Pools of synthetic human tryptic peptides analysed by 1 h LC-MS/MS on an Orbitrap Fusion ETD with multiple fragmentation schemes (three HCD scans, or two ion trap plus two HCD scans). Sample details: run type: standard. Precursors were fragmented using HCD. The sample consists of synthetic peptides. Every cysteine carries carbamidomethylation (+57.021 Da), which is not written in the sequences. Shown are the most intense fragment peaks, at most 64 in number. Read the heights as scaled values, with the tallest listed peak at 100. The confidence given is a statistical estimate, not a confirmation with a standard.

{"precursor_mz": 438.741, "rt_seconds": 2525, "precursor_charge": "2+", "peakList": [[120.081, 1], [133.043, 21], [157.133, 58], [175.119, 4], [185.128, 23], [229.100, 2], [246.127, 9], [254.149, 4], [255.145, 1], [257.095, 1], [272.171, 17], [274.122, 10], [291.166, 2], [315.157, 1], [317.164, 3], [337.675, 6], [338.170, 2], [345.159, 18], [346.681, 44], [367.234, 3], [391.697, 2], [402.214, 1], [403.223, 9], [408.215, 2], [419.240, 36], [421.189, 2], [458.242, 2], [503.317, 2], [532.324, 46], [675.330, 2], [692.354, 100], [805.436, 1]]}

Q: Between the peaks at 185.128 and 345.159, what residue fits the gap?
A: That is a gap of 160.031, so it matches cysteine (C) with carbamidomethylation (residue mass 160.031).

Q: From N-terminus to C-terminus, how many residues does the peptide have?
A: 7 amino acid residues.

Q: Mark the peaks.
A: y5 (692.35), a2 (157.13), y4 (532.32), y5^2+ (346.68), y3 (419.24), b2 (185.13), immonium C(cam) (133.04), b3 (345.16), y2 (272.17), int LC (274.12), int LC-CO (246.13), y6^2+ (403.22), y1 (175.12), a3 (317.16), y5-NH3^2+ (338.17), y5-NH3 (675.33), int CLF (421.19), b4 (458.24), immonium F (120.08), y2-NH3 (255.15), y6 (805.44), y3-NH3 (402.21)

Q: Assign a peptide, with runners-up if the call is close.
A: ALCLFPR - 99%